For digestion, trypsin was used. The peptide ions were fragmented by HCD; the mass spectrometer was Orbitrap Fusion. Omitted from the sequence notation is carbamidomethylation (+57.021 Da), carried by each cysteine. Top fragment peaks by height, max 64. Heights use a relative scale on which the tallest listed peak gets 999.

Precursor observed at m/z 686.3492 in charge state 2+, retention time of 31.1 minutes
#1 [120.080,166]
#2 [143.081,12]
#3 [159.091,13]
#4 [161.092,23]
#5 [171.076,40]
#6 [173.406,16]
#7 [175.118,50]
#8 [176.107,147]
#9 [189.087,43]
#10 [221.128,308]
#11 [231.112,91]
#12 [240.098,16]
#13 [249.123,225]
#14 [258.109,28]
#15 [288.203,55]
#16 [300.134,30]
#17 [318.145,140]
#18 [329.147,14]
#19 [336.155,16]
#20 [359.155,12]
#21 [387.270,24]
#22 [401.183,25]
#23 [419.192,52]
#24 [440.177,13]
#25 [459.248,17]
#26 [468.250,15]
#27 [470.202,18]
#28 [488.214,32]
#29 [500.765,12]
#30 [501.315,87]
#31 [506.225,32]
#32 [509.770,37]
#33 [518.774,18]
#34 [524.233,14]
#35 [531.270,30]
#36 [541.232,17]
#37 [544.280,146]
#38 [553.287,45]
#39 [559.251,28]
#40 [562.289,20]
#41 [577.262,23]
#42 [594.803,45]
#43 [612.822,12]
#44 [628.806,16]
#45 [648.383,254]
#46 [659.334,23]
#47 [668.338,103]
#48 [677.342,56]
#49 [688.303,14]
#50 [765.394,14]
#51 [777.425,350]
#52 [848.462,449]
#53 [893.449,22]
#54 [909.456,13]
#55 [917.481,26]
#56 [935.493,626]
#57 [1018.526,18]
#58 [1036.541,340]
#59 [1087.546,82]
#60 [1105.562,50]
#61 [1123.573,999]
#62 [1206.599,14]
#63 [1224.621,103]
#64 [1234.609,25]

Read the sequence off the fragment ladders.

For precursor m/z 686.3492 and charge 2+: neutral mass 1370.684 Da.

y ladder (C-terminus first), start = water + proton (19.018):
y1 175.118: +156.100 = R
y2 288.203: +113.085 = L/I
y3 387.270: +99.067 = V
y4 501.315: +114.045 = N
y5 648.383: +147.068 = F
y6 777.425: +129.042 = E
y7 848.462: +71.037 = A
y8 935.493: +87.031 = S
y9 1036.541: +101.048 = T
y10 1123.573: +87.032 = S
y11 1224.621: +101.048 = T
From the last y ion to the intact peptide (MH+): 147.07 = F

b fragments, read from the N-terminus, starting with one proton (1.007):
b2 249.123: +248.116 = tentatively F + T, order unknown
b3 336.155: +87.032 = S
b5 524.233: +188.078 = tentatively G + M, or S + T, order unknown

Peptide: FTSTSAEFNVLR | calculated mass: 1370.683 Da. Telling L from I takes more than these masses.

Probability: 99%
Peak assignments: 1123.573 y_10 | 935.493 y_8 | 848.462 y_7 | 777.425 y_6 | 1036.541 y_9 | 221.128 a_2 | 648.383 y_5 | 249.123 b_2 | 120.080 F immonium | 318.145 b_3-H2O | 1224.621 y_11 | 231.112 b_2-H2O | 501.315 y_4 | 677.342 prec-H2O²⁺ | 288.203 y_2 | 419.192 b_4-H2O | 1105.562 y_10-H2O | 175.118 y_1 | 553.287 y_10-H2O²⁺ | 189.087 internal-TS | 171.076 internal-TS-H2O | 509.770 y_9-H2O²⁺ | 506.225 b_5-H2O | 917.481 y_8-H2O | 387.270 y_3 | 577.262 b_6-H2O | 161.092 internal-TS-CO | 562.289 y_10²⁺ | 518.774 y_9²⁺ | 1018.526 y_9-H2O | 459.248 y_8-H2O²⁺ | 336.155 b_3 | 468.250 y_8²⁺ | 524.233 b_5